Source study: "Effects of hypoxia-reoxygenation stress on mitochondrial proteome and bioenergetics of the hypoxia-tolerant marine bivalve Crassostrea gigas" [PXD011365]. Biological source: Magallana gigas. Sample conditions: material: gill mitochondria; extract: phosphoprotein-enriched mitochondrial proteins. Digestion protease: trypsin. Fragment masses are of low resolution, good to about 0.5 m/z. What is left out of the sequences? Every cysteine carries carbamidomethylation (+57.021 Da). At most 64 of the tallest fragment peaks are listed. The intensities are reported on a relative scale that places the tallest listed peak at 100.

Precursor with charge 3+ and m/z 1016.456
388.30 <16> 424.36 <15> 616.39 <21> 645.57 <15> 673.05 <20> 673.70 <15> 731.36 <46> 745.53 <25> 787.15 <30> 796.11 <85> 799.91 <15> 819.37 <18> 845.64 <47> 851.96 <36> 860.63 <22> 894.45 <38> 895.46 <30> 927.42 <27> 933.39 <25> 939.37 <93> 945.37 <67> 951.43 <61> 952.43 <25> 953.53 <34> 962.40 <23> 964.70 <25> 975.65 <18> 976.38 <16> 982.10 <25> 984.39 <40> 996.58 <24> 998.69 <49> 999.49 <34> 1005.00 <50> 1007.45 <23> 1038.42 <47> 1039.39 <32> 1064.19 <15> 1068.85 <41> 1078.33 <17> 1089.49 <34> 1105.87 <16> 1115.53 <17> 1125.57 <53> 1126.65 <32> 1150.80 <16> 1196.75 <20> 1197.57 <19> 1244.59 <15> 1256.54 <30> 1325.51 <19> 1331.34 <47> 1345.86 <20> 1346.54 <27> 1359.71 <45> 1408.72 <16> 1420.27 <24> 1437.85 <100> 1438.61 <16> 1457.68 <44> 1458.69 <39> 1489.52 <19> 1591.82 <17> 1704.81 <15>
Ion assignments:
  388.30 y4
  616.39 y6 +DL
  731.36 y7 +D
  894.45 y8 +Y
  951.43 y9 +G
  1038.42 y10 +S
  1125.57 y11 +S
  1489.52 y15
  745.53 y15^2+
  796.11 y16^2+ +T
  845.64 y17^2+ +V
  927.42 y18^2+ +Y
  984.39 y19^2+ +N
  1196.75 y22^2+ +YFD
  1325.51 y24^2+ +QE
  819.37 b7
  1457.68 b12
  851.96 b15^2+ +TGS
  962.40 b17^2+ +GY
  933.39 y9-H2O
  996.58 b18-H2O^2+
  952.43 y9 13C
  1039.39 y10 13C
  1126.65 y11 13C
  1458.69 b12 13C
Potential peptides:
1. TLPSQEYFDNYVTGSGYSSGYDDLGGVR (confident, 99%)
Mods: none; Share of listed intensity explained: 43%; Backbone bonds with an ion: 16 of 27; Measured neutral mass: 3046.346 Da